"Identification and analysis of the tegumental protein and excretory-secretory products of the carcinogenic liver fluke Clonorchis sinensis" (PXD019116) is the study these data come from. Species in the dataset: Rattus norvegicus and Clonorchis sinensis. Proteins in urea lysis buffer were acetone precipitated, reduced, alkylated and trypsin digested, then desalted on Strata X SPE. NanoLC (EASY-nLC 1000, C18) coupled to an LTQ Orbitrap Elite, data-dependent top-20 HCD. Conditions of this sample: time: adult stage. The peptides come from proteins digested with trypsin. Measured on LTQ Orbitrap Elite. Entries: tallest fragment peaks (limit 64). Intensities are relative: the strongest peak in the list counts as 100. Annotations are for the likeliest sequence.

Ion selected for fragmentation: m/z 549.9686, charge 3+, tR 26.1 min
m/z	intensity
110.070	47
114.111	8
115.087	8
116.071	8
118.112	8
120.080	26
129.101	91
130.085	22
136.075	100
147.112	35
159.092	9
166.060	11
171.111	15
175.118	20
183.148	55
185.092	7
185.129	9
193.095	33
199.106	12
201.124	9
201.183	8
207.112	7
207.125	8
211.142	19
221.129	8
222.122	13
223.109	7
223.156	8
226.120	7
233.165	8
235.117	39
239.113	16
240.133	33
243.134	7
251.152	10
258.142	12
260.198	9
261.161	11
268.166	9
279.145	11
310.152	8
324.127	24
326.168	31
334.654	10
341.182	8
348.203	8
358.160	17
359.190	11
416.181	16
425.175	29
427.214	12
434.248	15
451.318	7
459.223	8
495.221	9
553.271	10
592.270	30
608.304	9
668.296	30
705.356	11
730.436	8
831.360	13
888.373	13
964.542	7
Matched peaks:
  147.112 y1
  260.198 y2
  730.436 y6
  434.248 y7^2
  964.542 y8
  258.142 b2
  359.190 b3
  129.101 y1-H2O
  130.085 y1-NH3
  240.133 b2-H2O
  341.182 b3-H2O
  110.070 H immonium
Hits:
1. EKTPLDPHLEDLIK, probability 99%
Modified residues: none; Molecular formula: C74H122N18O24; Intensity explained: 27%; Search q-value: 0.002; Protein's organism: Clonorchis sinensis; Neutral mass: 1646.884 Da; Residues whose order the peaks leave open: E1-K2, P4-D6, L9-L12